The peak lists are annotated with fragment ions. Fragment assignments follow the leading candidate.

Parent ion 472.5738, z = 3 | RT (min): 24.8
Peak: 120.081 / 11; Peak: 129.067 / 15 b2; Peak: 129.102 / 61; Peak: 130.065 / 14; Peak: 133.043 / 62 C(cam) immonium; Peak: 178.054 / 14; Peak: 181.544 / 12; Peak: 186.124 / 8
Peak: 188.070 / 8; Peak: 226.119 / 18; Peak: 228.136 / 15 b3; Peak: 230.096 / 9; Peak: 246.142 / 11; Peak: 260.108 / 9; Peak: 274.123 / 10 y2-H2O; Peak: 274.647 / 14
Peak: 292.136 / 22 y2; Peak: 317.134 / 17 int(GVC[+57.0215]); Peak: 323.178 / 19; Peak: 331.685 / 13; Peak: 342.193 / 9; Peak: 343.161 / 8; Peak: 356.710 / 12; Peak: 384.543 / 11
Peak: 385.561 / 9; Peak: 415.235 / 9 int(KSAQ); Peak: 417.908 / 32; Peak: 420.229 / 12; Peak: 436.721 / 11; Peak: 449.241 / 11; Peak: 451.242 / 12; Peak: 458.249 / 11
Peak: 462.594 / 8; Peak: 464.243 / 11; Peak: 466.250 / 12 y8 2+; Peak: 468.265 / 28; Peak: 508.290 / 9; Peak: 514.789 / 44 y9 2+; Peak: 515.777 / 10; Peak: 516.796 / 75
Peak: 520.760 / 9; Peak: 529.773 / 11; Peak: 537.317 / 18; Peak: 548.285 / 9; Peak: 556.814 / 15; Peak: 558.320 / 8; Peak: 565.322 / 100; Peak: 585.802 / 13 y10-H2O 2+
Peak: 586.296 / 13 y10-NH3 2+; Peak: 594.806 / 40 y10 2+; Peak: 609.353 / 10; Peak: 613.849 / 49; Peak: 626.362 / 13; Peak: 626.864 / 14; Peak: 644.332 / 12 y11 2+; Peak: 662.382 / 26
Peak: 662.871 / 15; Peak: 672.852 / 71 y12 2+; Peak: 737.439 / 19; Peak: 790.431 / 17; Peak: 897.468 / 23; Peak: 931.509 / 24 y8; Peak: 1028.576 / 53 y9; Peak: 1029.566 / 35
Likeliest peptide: AGVC[+57.0215]PPKKSAQC[+57.0215]L
Match confidence: confident
Modified residues: carbamidomethylation on C4 and carbamidomethylation on C12
Elemental formula: C59H102N18O18S2
Precursor mass error: -4.6 ppm
Share of listed intensity explained: 33%
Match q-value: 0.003
Organism: Homo sapiens
Residues the ladder does not order: P6-Q11, C12-L13

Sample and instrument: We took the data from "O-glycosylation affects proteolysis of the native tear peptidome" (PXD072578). Organism of origin: Homo sapiens. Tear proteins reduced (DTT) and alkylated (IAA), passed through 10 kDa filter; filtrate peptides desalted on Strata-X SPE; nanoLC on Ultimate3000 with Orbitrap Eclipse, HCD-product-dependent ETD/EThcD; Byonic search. Sample conditions: material: tear fluid; extract: endogenous peptides (10 kDa filtrate). The peptides were measured without protease digestion. Instrument used: Orbitrap Eclipse. Fragmentation used: HCD.